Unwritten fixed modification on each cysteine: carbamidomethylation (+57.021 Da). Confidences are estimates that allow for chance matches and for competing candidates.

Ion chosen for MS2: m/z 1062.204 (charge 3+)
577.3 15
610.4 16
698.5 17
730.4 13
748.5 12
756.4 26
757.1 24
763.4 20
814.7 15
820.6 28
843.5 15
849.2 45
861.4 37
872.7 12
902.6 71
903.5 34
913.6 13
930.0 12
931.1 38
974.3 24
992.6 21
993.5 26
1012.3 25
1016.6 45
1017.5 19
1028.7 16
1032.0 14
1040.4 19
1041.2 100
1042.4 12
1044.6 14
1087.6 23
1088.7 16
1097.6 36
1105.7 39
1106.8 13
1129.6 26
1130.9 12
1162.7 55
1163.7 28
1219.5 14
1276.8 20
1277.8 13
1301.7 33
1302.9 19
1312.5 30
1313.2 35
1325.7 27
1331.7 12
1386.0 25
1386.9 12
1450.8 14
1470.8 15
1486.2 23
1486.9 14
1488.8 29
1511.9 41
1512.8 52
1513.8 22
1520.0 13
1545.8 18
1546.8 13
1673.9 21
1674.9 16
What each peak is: y5 at 577.3, y8 at 902.6, y9 at 1016.6, y10 at 1129.6, y12 at 1301.7, y14 at 1511.9, y14++ at 756.4, y15++ at 820.6, y16++ at 849.2, y18++ at 1012.3, y22++ at 1219.5, y23++ at 1276.8, y24++ at 1312.5, y25++ at 1386.0, b7 at 748.5, b8 at 861.4, b9 at 992.6, b10 at 1105.7, b12 at 1325.7, b13 at 1488.8, b14 at 1545.8, b15 at 1673.9, b19++ at 1028.7, b28++ at 1520.0, b7-H2O at 730.4, b8-H2O at 843.5, b10-H2O at 1087.6, b13-H2O at 1470.8, y21++ or b11 at 1162.7, y8 isotope at 903.5, y9 isotope at 1017.5, b10-H2O isotope at 1088.7, b10 isotope at 1106.8, y12 isotope at 1302.9, b14 isotope at 1546.8, b15 isotope at 1674.9
Best hit: LTAEFADLMLGYYGKPIGDLNPDIVEMAK [near certain]
Calculated monoisotopic mass: 3183.5872 Da
Backbone bonds with an ion: 18 of 28
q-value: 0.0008
Organism: Cutibacterium granulosum
Residues whose order the peaks leave open: L1-E4, P16-I17, G18-D19, P22-I24, V25-A28

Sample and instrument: Origin (species): Cutibacterium granulosum DSM 20700. Digestion was done with trypsin. MS2 spectra: CID, acquired on Orbitrap Fusion Lumos. Fragment m/z values are accurate only to about 0.5.